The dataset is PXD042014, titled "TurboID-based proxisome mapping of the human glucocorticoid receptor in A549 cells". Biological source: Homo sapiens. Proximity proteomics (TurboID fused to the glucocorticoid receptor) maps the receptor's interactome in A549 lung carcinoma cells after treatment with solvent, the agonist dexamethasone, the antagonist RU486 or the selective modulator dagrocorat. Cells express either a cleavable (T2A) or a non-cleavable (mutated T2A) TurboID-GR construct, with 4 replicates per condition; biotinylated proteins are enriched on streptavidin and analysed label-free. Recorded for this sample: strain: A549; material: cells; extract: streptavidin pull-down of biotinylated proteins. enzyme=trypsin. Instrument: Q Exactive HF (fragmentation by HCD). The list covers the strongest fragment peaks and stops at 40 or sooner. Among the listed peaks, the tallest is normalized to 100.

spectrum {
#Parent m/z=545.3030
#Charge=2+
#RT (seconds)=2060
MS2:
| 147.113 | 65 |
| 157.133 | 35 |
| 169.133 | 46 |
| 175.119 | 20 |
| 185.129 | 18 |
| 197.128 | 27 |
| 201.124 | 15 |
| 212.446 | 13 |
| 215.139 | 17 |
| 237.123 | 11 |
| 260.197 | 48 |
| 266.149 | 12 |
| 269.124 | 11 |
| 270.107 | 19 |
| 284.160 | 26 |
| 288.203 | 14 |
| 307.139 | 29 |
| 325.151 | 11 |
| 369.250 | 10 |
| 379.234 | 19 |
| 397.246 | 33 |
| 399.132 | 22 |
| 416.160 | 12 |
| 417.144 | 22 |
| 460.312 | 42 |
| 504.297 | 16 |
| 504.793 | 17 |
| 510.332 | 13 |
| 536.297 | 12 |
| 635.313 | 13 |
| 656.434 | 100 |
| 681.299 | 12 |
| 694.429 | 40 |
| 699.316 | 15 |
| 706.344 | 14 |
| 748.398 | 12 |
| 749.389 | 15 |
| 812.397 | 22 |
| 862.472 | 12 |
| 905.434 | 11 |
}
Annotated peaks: 147.11 y_1; 260.20 y_2; 266.15 internal PVS-H2O; 269.12 b_3-H2O; 270.11 b_3-NH3; 284.16 internal PVS; 397.25 internal PVSL; 416.16 b_4-H2O; 417.14 b_4-NH3; 460.31 y_4; 510.33 internal PVSLL; 536.30 precursor-H2O 2+; 656.43 y_6; 699.32 b_7-H2O; 812.40 b_8-H2O
Hits:
#1 QGTM(ox)PVSLLK, high, 90%
Calculated mass: 1088.5900 Da
Error: +1.3 ppm
Bonds covered: 4 of 9
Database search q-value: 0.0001
Protein match: Nucleoporin Nup43 (NUP43, Q8NFH3)
Protein positions: 249-258
Neutral mass: 1088.591 Da